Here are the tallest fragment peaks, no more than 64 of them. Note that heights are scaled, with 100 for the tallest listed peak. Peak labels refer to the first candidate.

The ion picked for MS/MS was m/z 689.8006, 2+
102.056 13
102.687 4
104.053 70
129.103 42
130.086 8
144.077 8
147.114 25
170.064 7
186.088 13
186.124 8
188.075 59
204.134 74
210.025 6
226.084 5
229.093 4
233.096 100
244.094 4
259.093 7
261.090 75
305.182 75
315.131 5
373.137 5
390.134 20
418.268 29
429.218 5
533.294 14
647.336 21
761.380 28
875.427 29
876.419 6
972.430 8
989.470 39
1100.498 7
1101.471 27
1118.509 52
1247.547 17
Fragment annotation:
- 102.056: immonium E
- 104.053: immonium M
- 129.103: y1-H2O
- 130.086: y1-NH3
- 147.114: y1
- 186.124: y2-H2O
- 204.134: y2
- 226.084: int(EN-H2O)
- 229.093: int(NN)
- 233.096: a2
- 244.094: int(EN)
- 259.093: int(EE)
- 261.090: b2
- 305.182: y3
- 373.137: int(EEN)
- 390.134: b3
- 418.268: y4
- 533.294: y5
- 647.336: y6
- 761.380: y7
- 875.427: y8
- 972.430: y9-NH3
- 989.470: y9
- 1100.498: y10-H2O
- 1118.509: y10
- 1247.547: y11
Leading candidate: MEENNNNDLTGK (prob. 99%)
PTMs: none; Chemical formula: C53H87N17O24S; Calculated monoisotopic mass: 1377.5831 Da; Matched intensity: 85%; Backbone bonds with an ion: 11 of 11; Protein match: Eukaryotic translation initiation factor 3 subunit E (PF3D7_0528200, Q8I3I5); Species: Plasmodium falciparum; Precursor neutral mass: 1377.587 Da; Order not fixed by the main ion series: none

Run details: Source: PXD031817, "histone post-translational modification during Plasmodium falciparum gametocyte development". The sample derives from Plasmodium falciparum 3D7. The enzyme used for digestion was trypsin. MS/MS acquired on Q Exactive Plus.